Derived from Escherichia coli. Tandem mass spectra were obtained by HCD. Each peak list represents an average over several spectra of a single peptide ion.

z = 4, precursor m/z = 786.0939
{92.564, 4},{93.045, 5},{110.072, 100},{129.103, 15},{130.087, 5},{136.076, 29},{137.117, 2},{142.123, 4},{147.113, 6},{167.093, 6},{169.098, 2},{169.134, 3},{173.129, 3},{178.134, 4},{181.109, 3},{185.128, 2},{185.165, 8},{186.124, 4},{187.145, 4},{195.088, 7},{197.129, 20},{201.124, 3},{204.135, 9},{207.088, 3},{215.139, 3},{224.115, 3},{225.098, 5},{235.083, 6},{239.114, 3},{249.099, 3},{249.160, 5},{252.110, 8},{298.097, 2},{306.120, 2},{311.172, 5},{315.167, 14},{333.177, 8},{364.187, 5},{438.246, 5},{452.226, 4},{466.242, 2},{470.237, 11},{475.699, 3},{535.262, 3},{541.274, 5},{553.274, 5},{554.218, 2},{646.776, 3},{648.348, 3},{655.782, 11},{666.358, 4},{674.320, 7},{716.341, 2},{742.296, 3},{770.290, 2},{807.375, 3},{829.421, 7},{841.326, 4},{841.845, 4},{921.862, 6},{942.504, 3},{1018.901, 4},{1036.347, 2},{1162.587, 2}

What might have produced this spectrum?
#1 LTNHSLYLYGHC(cam)AEGDCREDEHAHEGK [0.99]

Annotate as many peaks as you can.
110.072: H immonium
129.103: y1-H2O+
130.087: y1-NH3+
136.076: Y immonium
147.113: y1+
167.093: y3++
173.129: int. SL-CO
186.124: y2-H2O+
187.145: a2+
195.088: int. GH
197.129: b2-H2O+
201.124: int. SL
204.135: y2+
207.088: int. HS-H2O
215.139: b2+
224.115: int. NH-CO
225.098: int. HS
252.110: int. NH
298.097: int. HC(cam)
311.172: b3-H2O+
315.167: y3-H2O+
333.177: y3+
364.187: int. SLY
438.246: a4+
452.226: y4-H2O+
466.242: b4+
470.237: y4+
535.262: b5-H2O+
541.274: y5+
553.274: b5+
646.776: y11-H2O++
648.348: b6-H2O+
655.782: y11++
666.358: b6+
807.375: y7+
829.421: b7+
841.845: y15++
921.862: y16++
942.504: b8+
1018.901: y18++
1162.587: b10+

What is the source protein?
Ferric uptake regulation protein (fur, P0A9A9), residues 122 to 148.